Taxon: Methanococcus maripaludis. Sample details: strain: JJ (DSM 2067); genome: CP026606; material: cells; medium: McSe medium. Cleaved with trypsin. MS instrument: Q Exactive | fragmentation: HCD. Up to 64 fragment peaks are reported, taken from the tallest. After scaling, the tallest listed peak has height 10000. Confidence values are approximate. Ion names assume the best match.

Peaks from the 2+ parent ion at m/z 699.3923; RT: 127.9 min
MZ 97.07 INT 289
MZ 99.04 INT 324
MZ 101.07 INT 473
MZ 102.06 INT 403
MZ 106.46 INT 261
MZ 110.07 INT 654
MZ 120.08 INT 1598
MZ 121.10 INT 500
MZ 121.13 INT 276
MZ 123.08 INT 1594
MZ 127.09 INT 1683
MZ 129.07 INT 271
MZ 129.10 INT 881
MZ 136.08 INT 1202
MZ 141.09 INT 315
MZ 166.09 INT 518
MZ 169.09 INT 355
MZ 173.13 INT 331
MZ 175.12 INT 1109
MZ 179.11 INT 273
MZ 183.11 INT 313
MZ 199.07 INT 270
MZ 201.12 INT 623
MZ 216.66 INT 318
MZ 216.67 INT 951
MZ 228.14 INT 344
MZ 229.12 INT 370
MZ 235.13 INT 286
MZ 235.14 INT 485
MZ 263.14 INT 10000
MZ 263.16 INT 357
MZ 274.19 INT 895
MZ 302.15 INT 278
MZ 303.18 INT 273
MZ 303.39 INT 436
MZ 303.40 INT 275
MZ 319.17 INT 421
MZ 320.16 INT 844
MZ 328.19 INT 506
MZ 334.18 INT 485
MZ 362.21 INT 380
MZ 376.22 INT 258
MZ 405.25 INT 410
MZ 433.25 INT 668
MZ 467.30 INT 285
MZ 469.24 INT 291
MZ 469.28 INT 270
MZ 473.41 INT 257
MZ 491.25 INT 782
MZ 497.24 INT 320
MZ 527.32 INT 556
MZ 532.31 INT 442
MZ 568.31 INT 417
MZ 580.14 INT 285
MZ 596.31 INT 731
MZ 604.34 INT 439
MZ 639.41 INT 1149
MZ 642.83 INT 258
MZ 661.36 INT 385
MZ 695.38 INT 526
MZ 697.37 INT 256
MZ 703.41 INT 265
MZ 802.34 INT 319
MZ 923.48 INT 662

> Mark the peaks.
y1 +F (166.09) | y3 +VP (362.21) | y6 +IDI (703.41) | b2 +VY (263.14) | b3 +G (320.16) | b4 +I (433.25) | b5 +Y (596.31) | b6 +V (695.38) | b8 +ID (923.48) | b3-H2O (302.15) | a2 (235.14) | a4 (405.25) | a5 (568.31) | internal ID-CO (201.12) | internal ID (229.12) | internal VID (328.19) | internal YGI (334.18) | internal IYV (376.22) | internal YVID (491.25) | internal YGIY (497.24) | F immonium (120.08) | Y immonium (136.08)

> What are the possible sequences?
VYGIYVIDIVPF
Chance of being right: 0.99
Lower-ranked matches: none found

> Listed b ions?
b2, b3, b4, b5, b6 and b8.